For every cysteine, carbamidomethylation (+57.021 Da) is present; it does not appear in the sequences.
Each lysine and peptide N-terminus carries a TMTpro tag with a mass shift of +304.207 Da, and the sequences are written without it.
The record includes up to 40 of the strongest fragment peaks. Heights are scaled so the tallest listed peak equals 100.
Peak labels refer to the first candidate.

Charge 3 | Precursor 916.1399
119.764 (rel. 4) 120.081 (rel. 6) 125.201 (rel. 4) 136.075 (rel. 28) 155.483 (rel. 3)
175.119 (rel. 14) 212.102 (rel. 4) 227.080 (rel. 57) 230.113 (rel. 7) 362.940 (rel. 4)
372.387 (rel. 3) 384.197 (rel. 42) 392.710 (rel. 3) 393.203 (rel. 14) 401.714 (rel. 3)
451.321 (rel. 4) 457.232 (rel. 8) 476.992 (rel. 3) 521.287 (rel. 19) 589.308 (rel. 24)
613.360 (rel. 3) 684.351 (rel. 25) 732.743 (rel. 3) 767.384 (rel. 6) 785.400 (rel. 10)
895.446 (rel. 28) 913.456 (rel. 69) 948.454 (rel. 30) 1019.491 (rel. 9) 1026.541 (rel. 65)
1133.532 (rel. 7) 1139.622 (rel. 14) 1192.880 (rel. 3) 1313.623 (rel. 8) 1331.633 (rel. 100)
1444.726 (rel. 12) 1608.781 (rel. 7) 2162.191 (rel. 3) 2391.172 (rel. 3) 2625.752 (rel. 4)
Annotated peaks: 175.119 [y1], 589.308 [y4], 948.454 [y7], 1019.491 [y8], 1133.532 [y9], 1331.633 [y11], 1444.726 [y12], 521.287 [b2], 684.351 [b3], 785.400 [b4], 913.456 [b5], 1026.541 [b6], 1139.622 [b7], 1313.623 [y11-H2O], 767.384 [b4-H2O], 895.446 [b5-H2O], 212.102 [internal TQ-H2O], 230.113 [internal TQ], 120.081 [immonium F], 136.075 [immonium Y]
Potential peptides:
#1 SEYTQLLYLPTNAPFDLWDR	possible, 50%
#2 SEYTQLLYIPTNAPFDLWDR	possible, 50%
These differ only by I and L, which have the same mass.

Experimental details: For digestion, trypsin was used. MS/MS acquired on Orbitrap Exploris 480. Note that fragments of known charge are reported as if singly charged.